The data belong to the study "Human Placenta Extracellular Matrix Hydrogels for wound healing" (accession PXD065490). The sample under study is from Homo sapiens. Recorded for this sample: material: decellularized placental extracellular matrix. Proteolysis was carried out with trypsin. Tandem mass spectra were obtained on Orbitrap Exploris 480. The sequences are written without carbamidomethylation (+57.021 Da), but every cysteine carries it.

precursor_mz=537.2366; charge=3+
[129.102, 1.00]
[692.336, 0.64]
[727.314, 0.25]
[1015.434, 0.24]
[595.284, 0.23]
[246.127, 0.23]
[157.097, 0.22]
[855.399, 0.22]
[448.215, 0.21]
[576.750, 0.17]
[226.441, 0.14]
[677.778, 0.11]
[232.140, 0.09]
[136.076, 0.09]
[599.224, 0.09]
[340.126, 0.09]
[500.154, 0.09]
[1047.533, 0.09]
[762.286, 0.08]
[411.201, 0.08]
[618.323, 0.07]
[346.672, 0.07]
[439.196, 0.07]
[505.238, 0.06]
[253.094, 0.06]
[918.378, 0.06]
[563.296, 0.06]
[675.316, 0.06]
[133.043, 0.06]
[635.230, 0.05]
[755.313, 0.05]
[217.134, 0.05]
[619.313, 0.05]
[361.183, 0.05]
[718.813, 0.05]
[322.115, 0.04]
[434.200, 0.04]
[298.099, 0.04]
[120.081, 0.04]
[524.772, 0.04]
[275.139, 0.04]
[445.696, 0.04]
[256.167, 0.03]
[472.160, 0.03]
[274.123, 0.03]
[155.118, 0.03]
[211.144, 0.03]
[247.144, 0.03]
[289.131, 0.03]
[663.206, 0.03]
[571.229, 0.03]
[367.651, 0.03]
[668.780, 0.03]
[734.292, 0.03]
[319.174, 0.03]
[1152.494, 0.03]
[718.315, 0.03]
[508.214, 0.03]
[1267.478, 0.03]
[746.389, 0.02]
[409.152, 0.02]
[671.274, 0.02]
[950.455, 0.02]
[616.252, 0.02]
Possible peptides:
* GVVSDHCYPFSGRE | 0.90
Molecular formula: C69H100N20O23S
Error: -6.9 ppm
Explained intensity: 71%
Source protein: Tubulointerstitial nephritis antigen-like (TINAGL1, Q9GZM7)
Taxon: Homo sapiens
Precursor neutral mass: 1608.688 Da
Residues the ladder does not order: G1-V2, S4-D5, G12-E14
Identified fragments: 120.081 immonium F, 129.102 a(2), 133.043 immonium C(cam), 136.076 immonium Y, 157.097 b(2), 253.094 internal-DH, 256.167 b(3), 298.099 internal-HC, 322.115 internal-SDH-H2O, 340.126 internal-SDH, 346.672 y(6) 2+, 361.183 y(3), 439.196 internal-VSDH, 448.215 y(4), 500.154 internal-SDHC, 508.214 b(9) 2+, 576.750 y(9) 2+, 595.284 b(6), 668.780 y(11)-H2O 2+, 675.316 y(6)-NH3, 677.778 y(11) 2+, 692.336 y(6), 718.315 y(12)-H2O 2+, 718.813 y(12)-H2O 2+ M+1, 727.314 y(12) 2+, 755.313 b(7), 855.399 y(7), 918.378 b(8), 1015.434 b(9), 1152.494 y(9)